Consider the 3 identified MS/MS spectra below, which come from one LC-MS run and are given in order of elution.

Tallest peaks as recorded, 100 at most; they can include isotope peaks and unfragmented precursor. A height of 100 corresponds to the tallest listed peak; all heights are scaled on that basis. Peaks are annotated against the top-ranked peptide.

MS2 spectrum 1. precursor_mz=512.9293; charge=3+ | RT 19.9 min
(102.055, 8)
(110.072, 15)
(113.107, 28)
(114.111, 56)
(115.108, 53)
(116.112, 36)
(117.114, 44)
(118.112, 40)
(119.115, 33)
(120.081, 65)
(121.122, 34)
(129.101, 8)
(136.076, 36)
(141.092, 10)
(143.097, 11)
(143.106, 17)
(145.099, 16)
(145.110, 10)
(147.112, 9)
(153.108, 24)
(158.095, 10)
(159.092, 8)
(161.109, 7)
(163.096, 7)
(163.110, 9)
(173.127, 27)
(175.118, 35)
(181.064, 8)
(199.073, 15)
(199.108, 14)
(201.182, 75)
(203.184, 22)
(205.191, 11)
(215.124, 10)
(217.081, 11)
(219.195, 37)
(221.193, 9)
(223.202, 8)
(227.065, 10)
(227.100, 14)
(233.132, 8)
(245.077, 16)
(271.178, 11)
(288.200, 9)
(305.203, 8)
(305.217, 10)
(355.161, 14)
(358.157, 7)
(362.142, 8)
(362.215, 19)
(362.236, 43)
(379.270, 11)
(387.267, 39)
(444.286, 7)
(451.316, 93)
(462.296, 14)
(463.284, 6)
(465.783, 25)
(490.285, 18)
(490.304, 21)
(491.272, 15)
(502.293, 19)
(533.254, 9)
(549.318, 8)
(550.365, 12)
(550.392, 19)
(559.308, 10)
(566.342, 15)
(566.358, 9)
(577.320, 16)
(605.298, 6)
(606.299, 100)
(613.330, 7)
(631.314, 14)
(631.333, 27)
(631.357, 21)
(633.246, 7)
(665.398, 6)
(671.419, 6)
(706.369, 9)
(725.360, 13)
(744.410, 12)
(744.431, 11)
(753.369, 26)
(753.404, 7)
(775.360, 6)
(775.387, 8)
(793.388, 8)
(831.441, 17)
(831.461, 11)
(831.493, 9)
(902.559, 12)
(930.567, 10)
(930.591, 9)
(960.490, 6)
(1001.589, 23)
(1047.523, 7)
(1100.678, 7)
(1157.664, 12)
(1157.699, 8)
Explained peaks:
102.055  imm(E)
113.107  reporter ion
114.111  reporter ion
115.108  reporter ion
116.112  reporter ion
117.114  reporter ion
118.112  reporter ion
119.115  reporter ion
121.122  reporter ion
158.095  y1-NH3
175.118  y1
271.178  y2-NH3
288.200  y2
358.157  int. IED
362.236  b1
387.267  y3
462.296  a2
490.285  b2
502.293  y4
549.318  a3
559.308  b3-H2O
577.320  b3
613.330  y5-H2O
631.333  y5
706.369  b4
744.431  y6
775.387  b5-H2O
793.388  b5
831.461  y7
960.490  y8
1047.523  y9
Best candidate: (itraq8)-GQSESIEDVLR
Certainty: 0.99
Mods: an iTRAQ 8-plex tag on the N-terminus
Explained intensity: 36%
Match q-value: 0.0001

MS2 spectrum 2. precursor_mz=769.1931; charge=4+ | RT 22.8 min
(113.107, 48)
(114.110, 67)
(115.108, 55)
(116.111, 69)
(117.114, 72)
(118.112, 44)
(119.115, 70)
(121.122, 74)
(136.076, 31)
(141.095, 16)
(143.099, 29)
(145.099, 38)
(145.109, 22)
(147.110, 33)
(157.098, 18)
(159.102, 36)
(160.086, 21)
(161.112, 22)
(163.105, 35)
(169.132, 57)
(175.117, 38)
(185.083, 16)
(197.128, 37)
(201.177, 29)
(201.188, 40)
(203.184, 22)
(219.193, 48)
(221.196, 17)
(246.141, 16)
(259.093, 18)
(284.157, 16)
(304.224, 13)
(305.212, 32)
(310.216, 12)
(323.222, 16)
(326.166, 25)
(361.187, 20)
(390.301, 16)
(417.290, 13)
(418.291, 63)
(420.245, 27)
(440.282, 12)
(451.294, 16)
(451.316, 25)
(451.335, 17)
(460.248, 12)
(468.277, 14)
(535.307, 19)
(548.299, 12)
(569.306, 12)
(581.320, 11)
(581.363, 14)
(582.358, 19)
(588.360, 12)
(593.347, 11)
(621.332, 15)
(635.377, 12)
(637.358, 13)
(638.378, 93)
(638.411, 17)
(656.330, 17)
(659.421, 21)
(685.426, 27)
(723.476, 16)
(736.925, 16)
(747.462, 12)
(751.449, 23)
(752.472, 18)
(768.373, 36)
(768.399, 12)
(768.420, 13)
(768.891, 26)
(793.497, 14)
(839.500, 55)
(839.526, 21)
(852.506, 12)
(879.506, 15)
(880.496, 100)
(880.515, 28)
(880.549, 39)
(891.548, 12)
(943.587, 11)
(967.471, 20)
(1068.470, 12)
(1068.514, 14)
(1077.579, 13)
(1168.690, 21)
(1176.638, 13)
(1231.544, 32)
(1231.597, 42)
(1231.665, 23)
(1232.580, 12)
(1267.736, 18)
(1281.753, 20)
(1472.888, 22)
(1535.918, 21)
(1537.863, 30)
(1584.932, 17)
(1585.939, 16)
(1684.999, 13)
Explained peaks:
113.107  reporter ion
114.110  reporter ion
115.108  reporter ion
116.111  reporter ion
117.114  reporter ion
118.112  reporter ion
119.115  reporter ion
121.122  reporter ion
136.076  imm(Y)
305.212  intact tag
390.301  a1
418.291  b1
451.316  y1
581.363  b2
638.378  b3
685.426  y3
793.497  y10++
839.500  y5
852.506  a5
880.515  b5
891.548  y12++
1472.888  y9
1684.999  y11
Best candidate: (itraq8)-LYGIEPVESPVLSGGK(itraq8)PGPHK(itraq8)
Certainty: 0.99
Mods: an iTRAQ 8-plex tag on the N-terminus, an iTRAQ 8-plex tag on K16 and an iTRAQ 8-plex tag on K21
Explained intensity: 36%
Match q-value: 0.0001
Protein match: Cysteine synthase (Ahy_A09g044323, A0A445BK32)
Residues: 205-225
Organism: Arachis hypogaea

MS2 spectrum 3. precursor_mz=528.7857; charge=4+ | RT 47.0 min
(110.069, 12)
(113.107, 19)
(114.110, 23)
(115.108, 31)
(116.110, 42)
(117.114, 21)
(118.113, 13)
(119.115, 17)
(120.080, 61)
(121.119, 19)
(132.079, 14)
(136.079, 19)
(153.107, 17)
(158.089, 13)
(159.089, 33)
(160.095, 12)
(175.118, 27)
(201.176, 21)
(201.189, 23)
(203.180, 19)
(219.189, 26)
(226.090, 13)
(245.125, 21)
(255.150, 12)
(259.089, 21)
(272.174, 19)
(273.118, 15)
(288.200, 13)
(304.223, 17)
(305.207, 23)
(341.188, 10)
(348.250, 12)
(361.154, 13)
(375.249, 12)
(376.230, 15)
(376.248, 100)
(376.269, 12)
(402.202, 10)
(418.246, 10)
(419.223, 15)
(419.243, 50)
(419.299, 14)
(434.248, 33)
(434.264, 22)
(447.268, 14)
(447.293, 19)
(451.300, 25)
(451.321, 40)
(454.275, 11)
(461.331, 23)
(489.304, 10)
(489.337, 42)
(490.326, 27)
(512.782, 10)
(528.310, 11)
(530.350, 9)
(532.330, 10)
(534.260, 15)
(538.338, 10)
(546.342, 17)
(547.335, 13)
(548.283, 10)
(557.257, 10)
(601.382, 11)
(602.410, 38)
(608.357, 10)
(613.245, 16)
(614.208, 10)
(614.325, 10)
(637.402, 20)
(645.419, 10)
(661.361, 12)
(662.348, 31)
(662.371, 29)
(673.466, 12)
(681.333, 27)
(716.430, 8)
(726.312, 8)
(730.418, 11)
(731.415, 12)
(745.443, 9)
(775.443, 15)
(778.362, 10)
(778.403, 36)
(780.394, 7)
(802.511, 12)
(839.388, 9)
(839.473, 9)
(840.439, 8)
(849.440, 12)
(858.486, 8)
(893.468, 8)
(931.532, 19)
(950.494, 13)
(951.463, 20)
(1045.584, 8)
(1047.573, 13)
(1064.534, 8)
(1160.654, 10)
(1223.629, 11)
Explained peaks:
113.107  reporter ion
114.110  reporter ion
115.108  reporter ion
116.110  reporter ion
117.114  reporter ion
118.113  reporter ion
119.115  reporter ion
121.119  reporter ion
159.089  imm(W)
434.248  b1
451.321  y1
547.335  b2
637.402  y2
662.371  b3
775.443  b4
839.473  y4
858.486  b5-H2O
1047.573  b7
1160.654  b8
Best candidate: (itraq8)-ELDLTGNLLSDWK(itraq8)
Certainty: 0.90
Mods: an iTRAQ 8-plex tag on the N-terminus and an iTRAQ 8-plex tag on K13
Explained intensity: 22%
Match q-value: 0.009

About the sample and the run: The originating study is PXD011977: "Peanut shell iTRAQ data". The sample was prepared from Arachis hypogaea. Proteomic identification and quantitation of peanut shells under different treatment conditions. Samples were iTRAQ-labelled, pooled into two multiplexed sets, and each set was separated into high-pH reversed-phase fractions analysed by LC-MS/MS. Experimental condition: run type: fraction series; material: shell; extract: high-pH reversed-phase peptide fraction; itraq channels: mixed treatment conditions. The sample was digested using trypsin. Tandem mass spectra were obtained on TripleTOF 5600.